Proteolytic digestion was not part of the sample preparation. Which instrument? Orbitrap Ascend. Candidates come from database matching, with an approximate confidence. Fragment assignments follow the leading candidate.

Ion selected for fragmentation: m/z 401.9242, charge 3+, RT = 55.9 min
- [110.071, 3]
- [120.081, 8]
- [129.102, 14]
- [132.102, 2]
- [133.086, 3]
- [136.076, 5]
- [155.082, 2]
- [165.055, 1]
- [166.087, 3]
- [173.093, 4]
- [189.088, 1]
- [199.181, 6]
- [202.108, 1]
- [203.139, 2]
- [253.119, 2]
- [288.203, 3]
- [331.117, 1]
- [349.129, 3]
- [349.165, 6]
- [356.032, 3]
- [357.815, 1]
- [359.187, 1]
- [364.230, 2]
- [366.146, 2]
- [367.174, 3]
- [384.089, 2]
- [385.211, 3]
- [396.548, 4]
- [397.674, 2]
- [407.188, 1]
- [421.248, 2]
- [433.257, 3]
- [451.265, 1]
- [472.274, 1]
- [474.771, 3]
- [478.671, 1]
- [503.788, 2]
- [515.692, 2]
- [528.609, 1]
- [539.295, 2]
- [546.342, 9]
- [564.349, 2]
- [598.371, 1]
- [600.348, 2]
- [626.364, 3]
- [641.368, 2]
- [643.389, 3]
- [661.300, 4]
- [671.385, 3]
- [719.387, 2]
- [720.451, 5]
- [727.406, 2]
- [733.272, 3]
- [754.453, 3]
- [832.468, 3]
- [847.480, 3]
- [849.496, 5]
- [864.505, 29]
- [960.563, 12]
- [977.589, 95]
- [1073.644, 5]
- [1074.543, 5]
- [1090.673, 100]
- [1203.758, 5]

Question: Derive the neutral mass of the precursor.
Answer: 1202.751 Da, from (m/z − 1.00728) × 3.

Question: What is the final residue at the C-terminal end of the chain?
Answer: That is leucine or isoleucine (L/I).

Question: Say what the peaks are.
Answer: y1 = 132.102; Imm-Y = 136.076; a2 = 199.181; y2 = 288.203; y8³⁺ = 364.230; y3-H2O = 433.257; y3 = 451.265; y4-H2O = 546.342; y4 = 564.349; y5 = 720.451; y6-NH3 = 832.468; y6 = 849.496; y7-NH3 = 960.563; y7 = 977.589; y8-NH3 = 1073.644; y8 = 1090.673; precursor = 1203.758

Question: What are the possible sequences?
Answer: ILKERIYRL
Probability correct: 0.99
Other contenders: none found